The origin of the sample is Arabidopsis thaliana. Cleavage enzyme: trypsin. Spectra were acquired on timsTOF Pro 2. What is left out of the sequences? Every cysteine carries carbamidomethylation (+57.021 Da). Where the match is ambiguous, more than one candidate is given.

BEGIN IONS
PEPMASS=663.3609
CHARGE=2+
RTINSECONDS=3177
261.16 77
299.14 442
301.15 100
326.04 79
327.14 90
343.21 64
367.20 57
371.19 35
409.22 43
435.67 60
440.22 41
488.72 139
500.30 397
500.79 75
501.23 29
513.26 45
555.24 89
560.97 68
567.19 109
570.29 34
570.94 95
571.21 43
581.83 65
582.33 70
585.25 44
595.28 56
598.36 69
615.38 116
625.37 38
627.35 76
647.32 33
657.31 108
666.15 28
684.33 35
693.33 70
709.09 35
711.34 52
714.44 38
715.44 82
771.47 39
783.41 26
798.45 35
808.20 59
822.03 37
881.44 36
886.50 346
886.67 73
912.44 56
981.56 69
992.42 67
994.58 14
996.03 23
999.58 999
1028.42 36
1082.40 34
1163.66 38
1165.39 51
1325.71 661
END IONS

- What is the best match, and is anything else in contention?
  YYLN[+0.9840]GVVAAIGGK (confidence 0.99)

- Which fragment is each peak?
  m/z 261.16: y3
m/z 299.14: a2
m/z 327.14: b2
m/z 371.19: N[+0.9840]GVV internal
m/z 440.22: b3
m/z 500.30: y11^2
m/z 555.24: b4
m/z 581.83: y12^2
m/z 582.33: y12^2 M+1
m/z 598.36: y7-NH3
m/z 615.38: y7
m/z 693.33: b6-H2O
m/z 711.34: b6
m/z 714.44: y8
m/z 771.47: y9
m/z 881.44: b8
m/z 886.50: y10
m/z 999.58: y11
m/z 1325.71: precursor

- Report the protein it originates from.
  Subtilisin-like protease SBT3.13 (SBT3.13, Q8GUK4), residues 209 to 221; number of other genes with the same peptide: 2.